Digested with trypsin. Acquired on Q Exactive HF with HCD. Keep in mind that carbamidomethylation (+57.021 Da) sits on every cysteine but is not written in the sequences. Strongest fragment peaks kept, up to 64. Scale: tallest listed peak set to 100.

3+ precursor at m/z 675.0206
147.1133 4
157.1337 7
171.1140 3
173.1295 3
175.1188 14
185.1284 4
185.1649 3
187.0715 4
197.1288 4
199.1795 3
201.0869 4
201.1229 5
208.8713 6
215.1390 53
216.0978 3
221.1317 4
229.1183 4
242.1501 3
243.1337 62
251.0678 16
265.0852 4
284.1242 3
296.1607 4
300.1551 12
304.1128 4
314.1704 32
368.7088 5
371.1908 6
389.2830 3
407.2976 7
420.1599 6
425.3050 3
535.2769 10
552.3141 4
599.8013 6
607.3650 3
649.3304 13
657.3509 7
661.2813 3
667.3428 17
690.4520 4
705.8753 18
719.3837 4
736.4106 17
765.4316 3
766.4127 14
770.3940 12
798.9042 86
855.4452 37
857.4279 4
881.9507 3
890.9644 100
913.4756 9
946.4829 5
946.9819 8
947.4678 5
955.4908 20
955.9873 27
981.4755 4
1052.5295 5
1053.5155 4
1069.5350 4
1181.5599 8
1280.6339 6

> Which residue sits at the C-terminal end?
The residue is arginine (R).

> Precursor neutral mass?
Neutral mass: 2022.040 Da; formula: (m/z − 1.00728) × 3.

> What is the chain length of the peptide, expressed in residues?
Residues: 17.

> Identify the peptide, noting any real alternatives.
{"LEALGEIVEAFDEIYRR": 0.99}

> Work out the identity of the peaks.
y(1) 175.1188
y(4) 607.3650
y(5) 736.4106
y(5)++ 368.7088
y(8) 1069.5350
y(8)++ 535.2769
y(9)++ 599.8013
y(10)++ 649.3304
y(11)++ 705.8753
y(12)++ 770.3940
y(13)++ 798.9042
y(14)++ 855.4452
y(15)++ 890.9644
y(16)++ 955.4908
b(2) 243.1337
b(3) 314.1704
y(5)-NH3 719.3837
y(7)-NH3 981.4755
y(9)-NH3 1181.5599
y(10)-NH3 1280.6339
y(16)-H2O++ 946.4829
y(16)-NH3++ 946.9819
b(3)-H2O 296.1607
a(2) 215.1390
internal AL-CO 157.1337
internal LG 171.1140
internal AL 185.1284
internal GE 187.0715
internal EA 201.0869
internal VE-CO 201.1229
internal VE 229.1183
internal ALG 242.1501
internal LGE 300.1551
internal EALG 371.1908
y(16)++ M+1 955.9873

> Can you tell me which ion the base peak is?
The signal at m/z 890.9644 is annotated y(15)++: the last 15 residues (ALGEIVEAFDEIYRR), charge 2+.